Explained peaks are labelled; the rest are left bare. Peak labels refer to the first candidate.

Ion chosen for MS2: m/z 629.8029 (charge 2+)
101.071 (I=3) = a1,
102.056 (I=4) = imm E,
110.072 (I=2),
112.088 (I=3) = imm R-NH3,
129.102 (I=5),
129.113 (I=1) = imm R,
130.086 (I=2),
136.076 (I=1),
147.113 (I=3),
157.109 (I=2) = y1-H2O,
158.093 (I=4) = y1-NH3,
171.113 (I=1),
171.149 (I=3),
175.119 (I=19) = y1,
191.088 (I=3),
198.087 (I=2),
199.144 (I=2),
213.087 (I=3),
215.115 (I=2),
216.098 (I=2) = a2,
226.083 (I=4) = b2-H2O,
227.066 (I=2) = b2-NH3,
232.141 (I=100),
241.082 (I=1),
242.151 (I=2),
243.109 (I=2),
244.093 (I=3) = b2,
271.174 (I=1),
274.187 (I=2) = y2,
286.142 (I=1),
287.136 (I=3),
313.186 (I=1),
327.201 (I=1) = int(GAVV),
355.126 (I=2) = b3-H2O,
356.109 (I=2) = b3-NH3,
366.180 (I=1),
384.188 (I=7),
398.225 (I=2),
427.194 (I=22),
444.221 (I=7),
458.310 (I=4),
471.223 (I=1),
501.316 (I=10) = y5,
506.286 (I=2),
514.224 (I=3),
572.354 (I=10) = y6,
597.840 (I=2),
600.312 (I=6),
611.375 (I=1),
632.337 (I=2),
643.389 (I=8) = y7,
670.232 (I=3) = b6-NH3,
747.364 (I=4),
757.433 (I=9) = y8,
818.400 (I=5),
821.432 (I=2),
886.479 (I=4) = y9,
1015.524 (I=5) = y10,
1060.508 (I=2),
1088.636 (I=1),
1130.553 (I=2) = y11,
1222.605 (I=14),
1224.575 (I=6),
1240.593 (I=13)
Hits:
1) QDEENAAGAVVR, 99%
Chemical formula: C50H83N17O21
Precursor error: -2.9 ppm
Share of listed intensity explained: 30%
Source protein: Tetracycline resistance protein TetO (tetO, A0ABY3YXM2)
Position in protein: 396-407
Neutral mass: 1257.591 Da
Residues the ladder does not order: G8-V10

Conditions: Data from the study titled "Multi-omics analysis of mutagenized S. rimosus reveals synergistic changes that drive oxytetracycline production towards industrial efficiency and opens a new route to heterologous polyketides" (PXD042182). Organism of origin: Streptomyces rimosus subsp. rimosus. Enzymatic digestion was performed using trypsin. Acquired on Q Exactive HF. The peak lists were processed by MaxQuant, which moves fragments of known charge to their 1+ m/z.